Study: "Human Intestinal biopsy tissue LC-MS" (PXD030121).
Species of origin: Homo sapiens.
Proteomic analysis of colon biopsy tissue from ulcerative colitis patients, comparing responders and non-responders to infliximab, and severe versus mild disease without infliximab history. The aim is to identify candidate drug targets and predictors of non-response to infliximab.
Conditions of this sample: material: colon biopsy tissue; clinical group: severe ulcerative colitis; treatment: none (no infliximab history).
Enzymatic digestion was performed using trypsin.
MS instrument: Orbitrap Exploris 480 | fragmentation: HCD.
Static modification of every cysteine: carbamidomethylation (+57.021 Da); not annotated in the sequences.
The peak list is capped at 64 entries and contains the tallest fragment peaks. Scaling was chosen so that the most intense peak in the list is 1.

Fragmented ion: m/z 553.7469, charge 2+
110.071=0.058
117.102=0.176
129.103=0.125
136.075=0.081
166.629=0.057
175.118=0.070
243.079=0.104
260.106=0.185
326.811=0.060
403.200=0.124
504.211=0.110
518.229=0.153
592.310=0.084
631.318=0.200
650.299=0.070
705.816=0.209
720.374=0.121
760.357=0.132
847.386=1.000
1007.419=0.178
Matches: {"VCSELDNNR": 0.99}
Molecular formula: C42H71N15O18S
Mass error: -2.7 ppm
Matched intensity: 65%
Bonds covered: 7 of 8
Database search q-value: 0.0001
Species: Homo sapiens
Observed mass: 1105.479 Da
Residues the ladder does not order: none
Fragment assignments: 175.118 = y1; 260.106 = b2; 403.200 = y3; 504.211 = y8++; 518.229 = y4; 631.318 = y5; 760.357 = y6; 847.386 = y7; 1007.419 = y8